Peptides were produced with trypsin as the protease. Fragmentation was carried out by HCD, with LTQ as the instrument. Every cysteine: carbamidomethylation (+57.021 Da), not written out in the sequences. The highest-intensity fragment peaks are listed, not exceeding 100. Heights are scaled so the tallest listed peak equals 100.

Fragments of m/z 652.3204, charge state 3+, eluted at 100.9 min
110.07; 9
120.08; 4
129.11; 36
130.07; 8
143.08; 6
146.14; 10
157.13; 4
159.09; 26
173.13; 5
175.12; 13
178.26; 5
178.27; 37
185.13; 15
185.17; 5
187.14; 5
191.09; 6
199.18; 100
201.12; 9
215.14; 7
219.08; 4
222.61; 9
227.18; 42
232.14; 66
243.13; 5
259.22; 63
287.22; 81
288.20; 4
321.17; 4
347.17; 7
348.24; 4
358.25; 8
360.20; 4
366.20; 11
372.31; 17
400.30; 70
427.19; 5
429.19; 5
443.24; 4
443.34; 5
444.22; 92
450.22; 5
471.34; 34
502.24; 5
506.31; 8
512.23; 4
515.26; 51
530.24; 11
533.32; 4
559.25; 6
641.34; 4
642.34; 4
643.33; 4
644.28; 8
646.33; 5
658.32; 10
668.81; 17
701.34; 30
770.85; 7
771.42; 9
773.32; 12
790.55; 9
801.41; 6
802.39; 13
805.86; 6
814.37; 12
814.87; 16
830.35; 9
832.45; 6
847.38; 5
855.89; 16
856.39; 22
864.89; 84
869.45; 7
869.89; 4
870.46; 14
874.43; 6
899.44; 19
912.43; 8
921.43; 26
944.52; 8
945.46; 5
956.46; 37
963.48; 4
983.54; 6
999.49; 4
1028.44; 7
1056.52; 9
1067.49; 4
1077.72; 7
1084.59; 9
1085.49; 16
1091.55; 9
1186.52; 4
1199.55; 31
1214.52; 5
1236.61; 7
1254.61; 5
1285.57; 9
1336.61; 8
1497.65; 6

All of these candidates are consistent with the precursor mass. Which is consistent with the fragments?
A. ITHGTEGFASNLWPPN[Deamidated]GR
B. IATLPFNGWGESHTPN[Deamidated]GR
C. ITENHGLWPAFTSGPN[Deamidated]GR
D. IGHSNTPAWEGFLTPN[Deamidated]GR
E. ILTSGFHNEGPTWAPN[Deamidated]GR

E, i.e. ILTSGFHNEGPTWAPN[Deamidated]GR.

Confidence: 0.99
Interpreted peaks: imm(H) 110.07, imm(F) 120.08, imm(W) 159.09, y1 175.12, int LT-CO 187.14, a2 199.18, int LT 215.14, y4++ 222.61, b2 227.18, y2 232.14, y3 347.17, y4-NH3 427.19, int SGFH 429.19, y4 444.22, y8++ 450.22, y5 515.26, y12++ 668.81, y6 701.34, y14++ 770.85, y7 802.39, y15++ 814.37, y15++ 13C 814.87, y16-H2O++ 855.89, y16-NH3++ 856.39, y16++ 864.89, b8 870.46, y8 899.44, y17-H2O++ 912.43, y17++ 921.43, y9 956.46, b9 999.49, b10 1056.52, y10-H2O 1067.49, y11 1199.55, b12-H2O 1236.61, b12 1254.61, y12 1336.61